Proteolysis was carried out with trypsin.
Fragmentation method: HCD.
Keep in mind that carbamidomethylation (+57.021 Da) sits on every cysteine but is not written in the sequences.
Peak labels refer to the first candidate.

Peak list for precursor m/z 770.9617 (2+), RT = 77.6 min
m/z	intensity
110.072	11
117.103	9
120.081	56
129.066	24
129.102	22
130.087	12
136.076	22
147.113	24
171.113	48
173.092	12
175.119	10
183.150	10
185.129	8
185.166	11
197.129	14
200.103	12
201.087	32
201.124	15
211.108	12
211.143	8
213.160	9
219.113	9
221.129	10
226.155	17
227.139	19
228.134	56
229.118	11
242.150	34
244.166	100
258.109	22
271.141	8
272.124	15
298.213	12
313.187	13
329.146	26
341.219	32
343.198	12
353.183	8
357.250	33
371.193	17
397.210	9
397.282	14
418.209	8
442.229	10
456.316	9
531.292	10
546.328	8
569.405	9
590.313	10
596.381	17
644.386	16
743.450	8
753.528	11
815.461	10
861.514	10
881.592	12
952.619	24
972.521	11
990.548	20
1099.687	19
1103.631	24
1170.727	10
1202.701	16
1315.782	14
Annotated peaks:
147.113: y1
244.166: y2
357.250: y3
456.316: y4
569.405: y5
753.528: y7
952.619: y9
1099.687: y10
1170.727: y11
171.113: b2
242.150: b3
371.193: b4
442.229: b5
972.521: b10
129.102: y1-H2O
130.087: y1-NH3
226.155: y2-H2O
227.139: y2-NH3
353.183: b4-H2O
343.198: a4
129.066: int. GA
173.092: int. AE-CO
183.150: int. IP-CO
185.129: int. AL
185.166: int. LV-CO
200.103: int. AQ
201.087: int. AE
211.143: int. IP
213.160: int. LV
219.113: int. AF
258.109: int. GAE
271.141: int. AQA
272.124: int. AEA
298.213: int. ALL
313.187: int. QAL
329.146: int. GAEA
397.282: int. ALLV
418.209: int. AFAQ
120.081: F immonium
Suggested sequence: LGAEAFAQALLVIPK
ID confidence: very strong, 99%
Modified residues: none
Calculated monoisotopic mass: 1539.9025 Da
Cleavages seen: 11 of 14
Order not shown by the fragments: L1-G2, A7-Q8, A9-L10